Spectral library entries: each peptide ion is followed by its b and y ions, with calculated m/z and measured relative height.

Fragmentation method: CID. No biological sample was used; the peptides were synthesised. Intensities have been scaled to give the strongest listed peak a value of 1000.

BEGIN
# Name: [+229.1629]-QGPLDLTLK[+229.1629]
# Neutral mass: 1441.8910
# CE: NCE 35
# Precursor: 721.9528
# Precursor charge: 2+
ProductMz Rel. Int. assignment
-----------------------------
   358.23       300        b1
   376.28       270        y1
   415.25       160        b2
   489.36       210        y2
   512.30        20        b3
   590.41       190        y3
   625.39       110        b4
   703.49       920        y4
   740.41      1000        b5
   818.52       150        y5
   853.50       120        b6
   931.60        40        y6
   954.55       120        b7
  1028.66       190        y7
  1067.63       130        b8
  1085.68       480        y8
END

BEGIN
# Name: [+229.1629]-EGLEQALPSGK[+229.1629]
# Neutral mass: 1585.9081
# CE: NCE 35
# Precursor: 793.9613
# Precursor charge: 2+
ProductMz Rel. Int. assignment
-----------------------------
   359.21        70        b1
   376.28        50        y1
   416.23        60        b2
   433.30        70        y2
   520.33        40        y3
   529.32       110        b3
   529.81        30      y8++
   617.38      1000        y4
   658.36       220        b4
   730.47       200        y5
   786.42       100        b5
   801.50        80        y6
   857.46       460        b6
   929.56        90        y7
   970.54       620        b7
  1058.60        80        y8
  1154.63        20        b9
  1171.69        20        y9
  1211.65        20       b10
  1228.71       100       y10
END

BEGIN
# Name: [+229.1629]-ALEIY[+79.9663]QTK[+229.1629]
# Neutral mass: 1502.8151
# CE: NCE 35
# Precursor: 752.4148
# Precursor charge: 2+
ProductMz Rel. Int. assignment
-----------------------------
   301.21       430        b1
   376.28       310        y1
   414.29       500        b2
   477.32       250        y2
   543.33      1000        b3
   602.31        10      y7++
   605.38       180        y3
   656.42       470        b4
   848.41       470        y4
   899.45       200        b5
   961.50       730        y5
  1027.51       220        b6
  1090.54        10        y6
  1128.55        80        b7
  1203.62       490        y7
END

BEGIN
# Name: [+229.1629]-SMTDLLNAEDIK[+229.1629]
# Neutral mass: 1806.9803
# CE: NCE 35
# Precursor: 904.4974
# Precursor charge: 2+
ProductMz Rel. Int. assignment
-----------------------------
   317.20        60        b1
   376.28       540        y1
   448.24       120        b2
   489.36      1000        y2
   516.30        20      y7++
   549.29       120        b3
   604.39       220        y3
   630.36        40      y9++
   664.32       940        b4
   733.43       100        y4
   746.40        40     y11++
   777.40       420        b5
   804.47       200        y5
   890.49       260        b6
   918.51       300        y6
  1004.53       180        b7
  1031.59       240        y7
  1075.57       160        b8
  1144.68       600        y8
  1204.61       180        b9
  1259.70       140        y9
  1319.64       960       b10
  1360.75       100       y10
  1432.72       260       b11
  1491.79        60       y11
END

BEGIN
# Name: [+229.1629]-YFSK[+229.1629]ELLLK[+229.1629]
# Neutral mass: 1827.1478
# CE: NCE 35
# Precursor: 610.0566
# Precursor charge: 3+
ProductMz Rel. Int. assignment
-----------------------------
   188.64        10      y1++
   376.28       270        y1
   393.23       130        b1
   489.36       370        y2
   492.80       160      b4++
   540.30        70        b2
   557.32      1000      b5++
   601.42        60      y6++
   602.44       210        y3
   613.86       230      b6++
   627.33        40        b3
   644.93       170      y7++
   670.40       700      b7++
   715.53       240        y4
   718.47       320      y8++
   726.95       320      b8++
   844.57        80        y5
  1113.63        20        b5
  1226.72        10        b6
  1339.80        20        b7
END

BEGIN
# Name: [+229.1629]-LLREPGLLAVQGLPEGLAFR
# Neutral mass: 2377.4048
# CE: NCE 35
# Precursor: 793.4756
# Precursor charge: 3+
ProductMz Rel. Int. assignment
-----------------------------
   282.17        22      y5++
   322.19        44        y2
   343.25       111        b1
   346.69        11      y6++
   371.24        67      b4++
   393.22        56        y3
   395.22        78      y7++
   419.77        44      b5++
   448.28        22      b6++
   456.34        78        b2
   480.27        22      y9++
   504.82       133      b7++
   506.31        44        y4
   544.30        56     y10++
   561.37       233      b8++
   563.33       567        y5
   593.83       178     y11++
   596.88       678      b9++
   612.44        89        b3
   629.35       100     y12++
   646.42       622     b10++
   685.89       100     y13++
   692.37       422        y6
   710.45       556     b11++
   738.96      1000     b12++
   741.48       222        b4
   742.44       222     y14++
   770.95       600     y15++
   789.43        44        y7
   795.50        11     b13++
   819.47       244     y16++
   838.53        89        b5
   844.03        78     b14++
   883.99        78     y17++
   895.56        67        b6
   902.51       156        y8
   908.55       300     b15++
   937.06       200     b16++
   959.53       422        y9
   962.04        67     y18++
   993.60       178     b17++
  1008.64        78        b7
  1018.59       267     y19++
  1029.12       189     b18++
  1087.59       233       y10
  1102.65       178     b19++
  1121.72        56        b8
  1186.66        67       y11
  1192.76       122        b9
  1257.69       111       y12
  1291.83        78       b10
  1370.78        22       y13
  1419.89        22       b11
  1589.99        22       b13
  1637.94        11       y16
END

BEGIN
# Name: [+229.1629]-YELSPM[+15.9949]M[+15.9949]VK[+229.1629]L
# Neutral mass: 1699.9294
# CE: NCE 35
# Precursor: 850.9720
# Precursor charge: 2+
ProductMz Rel. Int. assignment
-----------------------------
   522.28        20        b2
   635.36        20        b3
   722.39        30        b4
   785.42        20      b9++
   819.45      1000        b5
   979.55        10        y6
END

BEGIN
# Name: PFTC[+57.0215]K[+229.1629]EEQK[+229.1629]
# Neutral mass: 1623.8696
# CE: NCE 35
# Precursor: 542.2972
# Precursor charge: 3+
ProductMz Rel. Int. assignment
-----------------------------
   245.13       100        b2
   346.18        60        b3
   376.28       180        y1
   432.24       160      b5++
   496.76       160      b6++
   504.33       410        y2
   506.21       130        b4
   560.34       140      y5++
   561.28       250      b7++
   625.31       100      b8++
   633.38       210        y3
   640.36       320      y6++
   690.88      1000      y7++
   762.42       120        y4
   764.42       160      y8++
END

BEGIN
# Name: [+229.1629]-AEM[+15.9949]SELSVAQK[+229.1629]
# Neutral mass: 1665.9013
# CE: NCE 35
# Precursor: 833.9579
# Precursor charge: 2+
ProductMz Rel. Int. assignment
-----------------------------
   301.21       120        b1
   376.28       420        y1
   430.25       270        b2
   504.33       340        y2
   575.37       590        y3
   577.29        60        b3
   664.32        40        b4
   674.44       320        y4
   761.47       430        y5
   793.36      1000        b5
   874.56       300        y6
   906.44       220        b6
   993.48       160        b7
  1003.60       210        y7
  1090.63       220        y8
  1092.54       160        b8
  1163.58       160        b9
  1237.67       120        y9
  1291.64       170       b10
  1366.71        90       y10
END

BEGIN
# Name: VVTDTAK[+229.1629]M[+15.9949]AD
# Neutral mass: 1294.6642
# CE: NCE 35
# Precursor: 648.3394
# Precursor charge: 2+
ProductMz Rel. Int. assignment
-----------------------------
   199.14        30        b2
   300.19        60        b3
   352.12       170        y3
   390.71        20      y5++
   415.22        90        b4
   441.23       100      y6++
   472.78       100      b7++
   498.75        90      y7++
   516.27       120        b5
   546.30       850      b8++
   549.27       850      y8++
   581.82      1000      b9++
   587.30       190        b6
   598.81       100      y9++
   709.38       460        y4
   780.41       280        y5
   881.46       170        y6
   944.56       410        b7
   996.49       150        y7
  1097.53       180        y8
END

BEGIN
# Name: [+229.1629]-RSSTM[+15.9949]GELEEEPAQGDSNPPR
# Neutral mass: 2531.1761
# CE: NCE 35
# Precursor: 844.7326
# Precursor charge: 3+
ProductMz Rel. Int. assignment
-----------------------------
   369.22       167        y3
   483.27        48        y4
   497.74       119      b7++
   519.75       333     y10++
   554.29        71      b8++
   570.30       428        y5
   618.81       190      b9++
   683.33       428     b10++
   685.33        48        y6
   742.35       333        y7
   747.85       762     b11++
   796.38        48     b12++
   808.42        48        b5
   831.90        71     b13++
   870.41       143        y8
   895.93       214     b14++
   941.44       143        y9
   981.95       262     b16++
   994.48        48        b7
  1025.47        24     b17++
  1038.50      1000       y10
  1073.96        48     y20++
  1082.49       286     b18++
  1107.57        24        b8
  1131.01        24     b19++
  1167.54       143       y11
  1236.61        48        b9
  1296.58       119       y12
  1365.65        48       b10
  1425.62        48       y13
  1494.69       143       b11
  1538.71        48       y14
END